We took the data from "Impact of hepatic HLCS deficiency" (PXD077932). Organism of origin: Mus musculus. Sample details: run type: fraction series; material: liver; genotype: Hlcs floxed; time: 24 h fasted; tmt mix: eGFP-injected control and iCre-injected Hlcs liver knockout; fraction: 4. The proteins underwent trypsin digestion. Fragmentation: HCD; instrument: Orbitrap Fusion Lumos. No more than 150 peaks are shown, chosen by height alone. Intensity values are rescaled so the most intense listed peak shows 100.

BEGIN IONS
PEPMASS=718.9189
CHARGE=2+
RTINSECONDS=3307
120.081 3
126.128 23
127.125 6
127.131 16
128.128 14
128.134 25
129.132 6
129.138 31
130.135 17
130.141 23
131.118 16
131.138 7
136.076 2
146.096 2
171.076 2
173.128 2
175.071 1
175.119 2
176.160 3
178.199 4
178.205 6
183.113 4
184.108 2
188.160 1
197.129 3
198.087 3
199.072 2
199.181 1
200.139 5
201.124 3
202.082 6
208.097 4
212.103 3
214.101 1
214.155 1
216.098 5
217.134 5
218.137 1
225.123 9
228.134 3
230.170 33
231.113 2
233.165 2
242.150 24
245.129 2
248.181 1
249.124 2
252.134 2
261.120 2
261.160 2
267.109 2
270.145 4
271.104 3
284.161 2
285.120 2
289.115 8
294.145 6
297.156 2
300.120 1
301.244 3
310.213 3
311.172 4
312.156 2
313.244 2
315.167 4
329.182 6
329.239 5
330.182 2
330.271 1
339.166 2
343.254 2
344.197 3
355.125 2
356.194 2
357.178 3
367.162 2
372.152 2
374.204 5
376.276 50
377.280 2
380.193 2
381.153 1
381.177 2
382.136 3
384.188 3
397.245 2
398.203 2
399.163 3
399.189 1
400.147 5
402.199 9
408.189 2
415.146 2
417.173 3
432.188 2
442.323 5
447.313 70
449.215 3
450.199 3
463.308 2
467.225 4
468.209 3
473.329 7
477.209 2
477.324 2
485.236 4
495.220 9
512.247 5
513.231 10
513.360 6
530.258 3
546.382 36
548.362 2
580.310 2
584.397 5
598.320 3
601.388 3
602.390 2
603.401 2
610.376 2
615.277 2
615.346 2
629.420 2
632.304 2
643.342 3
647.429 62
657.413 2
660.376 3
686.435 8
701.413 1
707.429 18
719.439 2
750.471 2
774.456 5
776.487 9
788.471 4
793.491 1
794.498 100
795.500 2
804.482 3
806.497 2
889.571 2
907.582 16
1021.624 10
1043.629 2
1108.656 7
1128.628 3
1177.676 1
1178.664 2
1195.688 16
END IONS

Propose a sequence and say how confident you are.
LQSSNIFTVAK(+229.16)
Estimated confidence: secure, 99%
Runners-up: nothing close

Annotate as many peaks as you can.
376.276: y1
447.313: y2
546.382: y3
647.429: y4
794.498: y5
907.582: y6
1021.624: y7
1108.656: y8
1195.688: y9
242.150: b2
329.182: b3
530.258: b5
643.342: b6
629.420: y4-H2O
776.487: y5-H2O
889.571: y6-H2O
1177.676: y9-H2O
1178.664: y9-NH3
225.123: b2-NH3
311.172: b3-H2O
312.156: b3-NH3
398.203: b4-H2O
399.189: b4-NH3
512.247: b5-H2O
513.231: b5-NH3
214.155: a2
615.346: a6
173.128: TV-CO internal
175.071: SS internal
183.113: TV-H2O internal
198.087: QS-H2O internal
200.139: NI-CO internal
201.124: TV internal
202.082: SN internal
216.098: QS internal
228.134: NI internal
231.113: FT-H2O internal
233.165: IF-CO internal
249.124: FT internal
261.160: IF internal
271.104: SSN-H2O internal
289.115: SSN internal
297.156: SNI-H2O internal
315.167: SNI internal
402.199: SSNI internal
417.173: QSSN internal
120.081: Imm-F
230.170: intact tag
126.128: reporter
127.125: reporter
127.131: reporter
128.128: reporter
128.134: reporter
129.132: reporter
129.138: reporter
130.135: reporter
130.141: reporter
131.138: reporter
377.280: y1 isotope
795.500: y5 isotope

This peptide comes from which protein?
AP-1 complex subunit beta-1 (Ap1b1, O35643), residues 874 to 884.